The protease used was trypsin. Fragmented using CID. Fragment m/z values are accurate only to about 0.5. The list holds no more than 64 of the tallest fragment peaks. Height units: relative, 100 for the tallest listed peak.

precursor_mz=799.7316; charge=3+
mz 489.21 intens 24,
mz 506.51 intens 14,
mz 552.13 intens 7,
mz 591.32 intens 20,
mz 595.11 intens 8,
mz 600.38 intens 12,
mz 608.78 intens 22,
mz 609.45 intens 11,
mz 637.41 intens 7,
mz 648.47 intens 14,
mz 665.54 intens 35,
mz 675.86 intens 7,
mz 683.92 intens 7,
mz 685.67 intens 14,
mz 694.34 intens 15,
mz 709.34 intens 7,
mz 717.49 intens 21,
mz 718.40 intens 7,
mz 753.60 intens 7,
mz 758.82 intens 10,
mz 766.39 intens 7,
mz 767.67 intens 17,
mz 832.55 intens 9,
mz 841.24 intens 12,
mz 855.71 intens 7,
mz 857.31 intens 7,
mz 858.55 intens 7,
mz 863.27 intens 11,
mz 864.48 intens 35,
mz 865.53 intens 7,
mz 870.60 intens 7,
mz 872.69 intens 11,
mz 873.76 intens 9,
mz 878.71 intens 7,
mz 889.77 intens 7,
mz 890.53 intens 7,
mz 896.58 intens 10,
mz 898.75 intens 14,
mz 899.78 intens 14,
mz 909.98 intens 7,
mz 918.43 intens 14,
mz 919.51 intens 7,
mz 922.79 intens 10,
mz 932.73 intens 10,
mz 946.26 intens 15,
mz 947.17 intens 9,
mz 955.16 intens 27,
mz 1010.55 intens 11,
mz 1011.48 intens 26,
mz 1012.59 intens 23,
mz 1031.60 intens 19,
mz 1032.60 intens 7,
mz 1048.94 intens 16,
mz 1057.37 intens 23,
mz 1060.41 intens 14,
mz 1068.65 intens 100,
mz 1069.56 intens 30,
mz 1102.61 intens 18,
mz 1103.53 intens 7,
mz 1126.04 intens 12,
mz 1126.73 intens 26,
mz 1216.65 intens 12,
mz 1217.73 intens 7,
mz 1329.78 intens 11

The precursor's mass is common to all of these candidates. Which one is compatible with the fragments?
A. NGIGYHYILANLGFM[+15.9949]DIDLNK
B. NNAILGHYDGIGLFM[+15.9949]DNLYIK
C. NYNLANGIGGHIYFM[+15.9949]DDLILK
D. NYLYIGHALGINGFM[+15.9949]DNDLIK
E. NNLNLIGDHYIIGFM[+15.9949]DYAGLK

It is A, NGIGYHYILANLGFM[+15.9949]DIDLNK.

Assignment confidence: confident
Peak annotations:
489.21  y4
506.51  y8²⁺
552.13  b10²⁺
591.32  y10²⁺
608.78  b11²⁺
648.47  y11²⁺
665.54  b12²⁺
683.92  y12²⁺
694.34  b13²⁺
717.49  y6
718.40  y6 13C
767.67  b14²⁺
841.24  b15²⁺
864.48  y7
865.53  y7 13C
878.71  y15²⁺
898.75  b16²⁺
918.43  b8
919.51  b8 13C
955.16  b17²⁺
1011.48  y8
1031.60  b9
1032.60  b9 13C
1057.37  y18²⁺
1068.65  y9
1069.56  y9 13C
1102.61  b10
1103.53  b10 13C
1126.04  b20²⁺
1216.65  b11
1217.73  b11 13C
1329.78  b12